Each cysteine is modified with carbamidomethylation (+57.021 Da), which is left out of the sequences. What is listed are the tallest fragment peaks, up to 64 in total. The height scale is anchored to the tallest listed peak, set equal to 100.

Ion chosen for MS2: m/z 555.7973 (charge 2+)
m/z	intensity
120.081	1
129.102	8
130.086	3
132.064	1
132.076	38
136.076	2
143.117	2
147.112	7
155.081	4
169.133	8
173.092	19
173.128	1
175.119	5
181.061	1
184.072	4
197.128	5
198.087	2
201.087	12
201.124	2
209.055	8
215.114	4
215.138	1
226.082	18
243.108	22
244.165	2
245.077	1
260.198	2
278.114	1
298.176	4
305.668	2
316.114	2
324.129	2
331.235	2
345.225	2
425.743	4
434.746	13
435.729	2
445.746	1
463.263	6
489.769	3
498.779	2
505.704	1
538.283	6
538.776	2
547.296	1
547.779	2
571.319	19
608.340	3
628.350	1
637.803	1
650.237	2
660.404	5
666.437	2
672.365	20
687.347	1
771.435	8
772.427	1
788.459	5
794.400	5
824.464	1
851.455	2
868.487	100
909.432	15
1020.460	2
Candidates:
#1 NQPVTPEAVR (99%)
Mods: none | Calculated mass: 1109.5829 Da | Intensity explained: 63% | Measured neutral mass: 1109.580 Da | Stretches of unproven order: P6-E7, A8-V9
Identified fragments: 175.119 [y1 +R]; 345.225 [y3 +AV]; 571.319 [y5 +PE]; 672.365 [y6 +T]; 771.435 [y7 +V]; 868.487 [y8 +P]; 434.746 [y8++]; 498.779 [y9++ +Q]; 243.108 [b2 +NQ]; 851.455 [y8-NH3]; 425.743 [y8-H2O++]; 489.769 [y9-H2O++]; 226.082 [b2-NH3]; 215.114 [a2]; 169.133 [int. PV-CO]; 173.092 [int. EA-CO]; 173.128 [int. VT-CO]; 197.128 [int. PV]; 201.087 [int. EA]; 201.124 [int. VT]; 298.176 [int. PVT]

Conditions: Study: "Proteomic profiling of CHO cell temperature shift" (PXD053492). The biological source of the sample is Cricetulus griseus. Sample details: strain: CHO-K1 (monoclonal antibody producing); material: cells; medium: SFM-II; treatment: temperature shift to 31 °C. Enzyme used for proteolysis: trypsin. Tandem mass spectra were obtained on Orbitrap Eclipse by means of HCD fragmentation.